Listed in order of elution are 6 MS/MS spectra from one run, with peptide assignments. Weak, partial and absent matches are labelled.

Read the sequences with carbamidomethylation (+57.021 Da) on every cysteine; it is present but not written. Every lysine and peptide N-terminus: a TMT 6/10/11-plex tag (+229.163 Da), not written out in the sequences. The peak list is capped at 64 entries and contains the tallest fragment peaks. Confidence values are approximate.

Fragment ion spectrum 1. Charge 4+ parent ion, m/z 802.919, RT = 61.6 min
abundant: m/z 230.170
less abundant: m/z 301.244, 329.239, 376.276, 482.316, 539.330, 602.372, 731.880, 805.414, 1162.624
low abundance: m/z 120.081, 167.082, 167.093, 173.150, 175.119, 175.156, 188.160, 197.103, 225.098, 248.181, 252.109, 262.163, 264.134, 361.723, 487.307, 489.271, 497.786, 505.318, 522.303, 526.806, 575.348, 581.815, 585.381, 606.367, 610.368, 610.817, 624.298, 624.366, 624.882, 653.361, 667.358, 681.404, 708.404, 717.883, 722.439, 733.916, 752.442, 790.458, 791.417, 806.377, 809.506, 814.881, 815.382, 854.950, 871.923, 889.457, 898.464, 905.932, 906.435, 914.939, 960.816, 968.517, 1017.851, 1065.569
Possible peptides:
- VSAGR[Methyl]GSMSSGLEFVSHNPPSEAAAPPVAR (0.75)
- other (0.25)
Interpreted peaks: Imm-F = 120.081, y1 = 175.119, cleaved tag = 230.170, a1 = 301.244, b1 = 329.239, b3 = 487.307, LEFV internal = 489.271, y5-NH3 = 522.303, y5 = 539.330, y12++ = 581.815, y6 = 610.368, b11++ = 610.817, b12++ = 667.358, y7 = 681.404, b13++ = 731.880, y8 = 752.442, y16-H2O++ = 791.417, b14++ = 805.414, b15++ = 854.950, b16-H2O++ = 889.457, b16++ = 898.464, y29+++ = 960.816, y10 = 968.517, y11 = 1065.569, y12 = 1162.624

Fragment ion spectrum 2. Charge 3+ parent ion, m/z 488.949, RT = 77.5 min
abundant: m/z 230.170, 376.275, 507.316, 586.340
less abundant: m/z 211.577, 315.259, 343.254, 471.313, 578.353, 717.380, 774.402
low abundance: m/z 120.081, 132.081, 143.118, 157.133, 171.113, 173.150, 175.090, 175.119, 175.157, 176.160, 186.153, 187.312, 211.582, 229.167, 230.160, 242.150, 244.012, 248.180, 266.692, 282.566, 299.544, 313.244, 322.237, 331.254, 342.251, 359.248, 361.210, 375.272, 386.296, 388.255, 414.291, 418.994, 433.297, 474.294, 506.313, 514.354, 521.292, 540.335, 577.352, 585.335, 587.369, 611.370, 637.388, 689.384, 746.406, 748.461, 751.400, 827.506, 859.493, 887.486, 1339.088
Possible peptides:
- IAGN[Deamidated]MGLAMK (0.99)
Chemical formula: C58[13C]8H115N13[15N]2O17S2; Calculated mass: 1463.8246 Da; Matched intensity: 82%; Organism: Mus musculus
Interpreted peaks: GL-CO internal = 143.118, GL internal = 171.113, cleaved tag = 230.170, GLA internal = 242.150, a1 = 315.259, b1 = 343.254, y1-NH3 = 359.248, y1 = 376.275, a2 = 386.296, b2 = 414.291, b3 = 471.313, y2 = 507.316, y3 = 578.353, b4 = 586.340, a5 = 689.384, b5 = 717.380, a6 = 746.406, y5 = 748.461, b6 = 774.402, a7 = 859.493, b7 = 887.486

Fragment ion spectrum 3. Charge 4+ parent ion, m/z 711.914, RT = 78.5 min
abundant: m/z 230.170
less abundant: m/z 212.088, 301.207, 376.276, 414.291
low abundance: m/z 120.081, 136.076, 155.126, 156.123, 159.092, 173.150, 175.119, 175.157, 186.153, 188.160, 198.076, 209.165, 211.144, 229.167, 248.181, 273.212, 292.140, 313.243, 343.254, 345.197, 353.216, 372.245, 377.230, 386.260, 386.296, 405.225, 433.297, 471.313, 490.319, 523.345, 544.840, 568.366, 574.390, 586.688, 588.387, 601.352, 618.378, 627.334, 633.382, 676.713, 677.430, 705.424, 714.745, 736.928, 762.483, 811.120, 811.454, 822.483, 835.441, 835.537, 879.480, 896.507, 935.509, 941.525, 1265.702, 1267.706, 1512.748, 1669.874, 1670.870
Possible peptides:
- ALPGHLKPFETLLSQNQGGK, carrying a sodium ion in place of a proton (+21.982 Da) at an undetermined site (0.90)
Interpreted peaks: Imm-F = 120.081, LP internal = 211.144, cleaved tag = 230.170, a1 = 273.212, PGH internal = 292.140, b1 = 301.207, b5++ = 353.216, y1 = 376.276, a2 = 386.296, LPGH internal = 405.225, b2 = 414.291, y2 = 433.297, y3 = 490.319, b4 = 568.366, b7++ = 588.387, y4-NH3 = 601.352, y4 = 618.378, b13+++ = 633.382, a5 = 677.430, b5 = 705.424, PGHLK internal = 762.483, y18+++ = 811.120, y18+++ M+1 = 811.454, y13++ = 835.441, y13 = 1669.874

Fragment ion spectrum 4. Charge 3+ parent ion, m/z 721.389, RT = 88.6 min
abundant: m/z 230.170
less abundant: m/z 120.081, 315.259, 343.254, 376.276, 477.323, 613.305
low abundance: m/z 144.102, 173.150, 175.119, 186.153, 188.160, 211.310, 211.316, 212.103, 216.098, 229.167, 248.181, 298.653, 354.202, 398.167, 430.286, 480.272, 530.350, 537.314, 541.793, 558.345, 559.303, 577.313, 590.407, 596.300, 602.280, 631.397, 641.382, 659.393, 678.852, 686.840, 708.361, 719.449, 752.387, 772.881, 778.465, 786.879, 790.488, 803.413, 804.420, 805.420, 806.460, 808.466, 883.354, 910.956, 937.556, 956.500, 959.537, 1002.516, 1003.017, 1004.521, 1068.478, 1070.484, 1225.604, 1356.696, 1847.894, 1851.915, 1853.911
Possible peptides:
- LSQTFPNADFAEITK plus a sodium ion in place of a proton (+21.982 Da), site not determined (0.90)
Organism: Mus musculus
Interpreted peaks: Imm-F = 120.081, cleaved tag = 230.170, a1 = 315.259, b1 = 343.254, y1 = 376.276, b2 = 430.286, y2 = 477.323, a3 = 530.350, b3 = 558.345, y3 = 590.407, a4 = 631.397, b4-H2O = 641.382, b4 = 659.393, y10++ = 678.852, y4 = 719.449, y11++ = 752.387, a5 = 778.465, y5 = 790.488, b5 = 806.460, y6 = 937.556, b9 = 1225.604, y10 = 1356.696

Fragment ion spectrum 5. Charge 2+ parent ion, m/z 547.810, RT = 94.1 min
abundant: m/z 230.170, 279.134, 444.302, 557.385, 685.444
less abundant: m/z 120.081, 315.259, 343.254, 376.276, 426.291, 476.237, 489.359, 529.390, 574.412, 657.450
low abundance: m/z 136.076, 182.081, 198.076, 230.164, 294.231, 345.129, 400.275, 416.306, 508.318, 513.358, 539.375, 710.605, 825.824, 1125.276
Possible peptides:
- LTLQMPY (0.99)
Chemical formula: C48[13C]4H84N9[15N]O13S; Calculated mass: 1093.6045 Da; Matched intensity: 76%; Organism: Mus musculus
Interpreted peaks: Imm-Y = 136.076, y1 = 182.081, cleaved tag = 230.170, y2 = 279.134, a1 = 315.259, b1 = 343.254, a2 = 416.306, b2-H2O = 426.291, b2 = 444.302, a3 = 529.390, b3-H2O = 539.375, b3 = 557.385, a4 = 657.450, b4 = 685.444

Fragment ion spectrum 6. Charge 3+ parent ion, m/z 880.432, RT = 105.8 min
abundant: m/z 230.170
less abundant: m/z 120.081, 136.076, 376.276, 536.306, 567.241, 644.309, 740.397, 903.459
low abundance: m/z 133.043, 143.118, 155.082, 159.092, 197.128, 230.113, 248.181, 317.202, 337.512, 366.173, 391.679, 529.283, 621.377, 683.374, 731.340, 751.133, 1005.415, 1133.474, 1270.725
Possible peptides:
- SPDDSCNQLTQFLYGFCK as its M+1 isotope (0.99)
Chemical formula: C110[13C]8H178N26[15N]2O36S2; Calculated mass: 2637.2609 Da; Matched intensity: 78%; Organism: Mus musculus
Interpreted peaks: Imm-F = 120.081, Imm-C(cam) = 133.043, Imm-Y = 136.076, TQ internal = 230.113, cleaved tag = 230.170, b1 = 317.202, y1 = 376.276, b3 = 529.283, y2 = 536.306, b4 = 644.309, y3 = 683.374, b5 = 731.340, y4 = 740.397, y5 = 903.459, b7 = 1005.415, b8 = 1133.474

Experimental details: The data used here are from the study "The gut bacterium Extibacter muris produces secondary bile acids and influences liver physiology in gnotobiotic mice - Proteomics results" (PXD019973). Derived from Mus musculus. Enzyme used for proteolysis: trypsin. The spectra were recorded on Q Exactive HF.